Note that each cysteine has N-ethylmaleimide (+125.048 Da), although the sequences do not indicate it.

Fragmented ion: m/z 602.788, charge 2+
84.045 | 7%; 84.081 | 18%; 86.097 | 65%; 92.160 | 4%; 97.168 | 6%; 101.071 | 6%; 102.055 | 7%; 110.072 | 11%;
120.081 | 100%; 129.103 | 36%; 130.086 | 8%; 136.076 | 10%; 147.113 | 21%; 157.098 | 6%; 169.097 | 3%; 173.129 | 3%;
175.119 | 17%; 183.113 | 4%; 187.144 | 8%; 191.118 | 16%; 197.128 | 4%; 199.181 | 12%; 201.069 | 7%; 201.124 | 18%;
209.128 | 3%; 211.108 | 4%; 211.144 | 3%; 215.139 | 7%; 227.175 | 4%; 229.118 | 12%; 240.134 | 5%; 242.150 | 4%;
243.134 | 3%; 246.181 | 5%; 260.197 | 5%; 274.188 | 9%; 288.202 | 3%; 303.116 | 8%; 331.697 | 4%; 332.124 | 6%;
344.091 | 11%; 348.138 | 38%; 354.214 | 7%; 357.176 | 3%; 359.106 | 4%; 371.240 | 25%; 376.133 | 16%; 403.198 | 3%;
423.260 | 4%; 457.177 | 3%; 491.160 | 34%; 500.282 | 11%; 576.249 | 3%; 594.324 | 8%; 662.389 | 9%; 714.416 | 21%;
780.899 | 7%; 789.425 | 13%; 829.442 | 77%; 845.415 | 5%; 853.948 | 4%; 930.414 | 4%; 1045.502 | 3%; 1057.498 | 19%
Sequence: FCDITEPVR, near certain, 99%
Mods: only the fixed ones
Chemical formula: C53H81N13O17S
Explained intensity: 63%
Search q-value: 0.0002
Source protein: Precocious dissociation of sisters 5, isoform A (pds5, A1Z8S6)
Organism: Drosophila melanogaster
Neutral mass: 1203.561 Da
Order taken from the database: I4-T5
Identified fragments:
- immonium E-H2O, 84.045
- immonium L/I, 86.097
- immonium E, 102.055
- immonium F, 120.081
- y1, 175.119
- IT-CO internal, 187.144
- PV internal, 197.128
- DI-CO internal, 201.124
- IT internal, 215.139
- DI internal, 229.118
- y2, 274.188
- CD internal, 344.091
- a2, 348.138
- y3-NH3, 354.214
- y3, 371.240
- b2, 376.133
- CDI internal, 457.177
- b3, 491.160
- y4, 500.282
- y6, 714.416
- y7, 829.442
- y8, 1057.498

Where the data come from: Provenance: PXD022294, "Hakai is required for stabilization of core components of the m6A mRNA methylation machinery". Organism(s): Drosophila melanogaster. Conditions of this sample: strain: S2R+; material: cells; genotype: control knockdown (lacZ dsRNA). The proteins underwent trypsin digestion. MS instrument: Q Exactive Plus | fragmentation: HCD.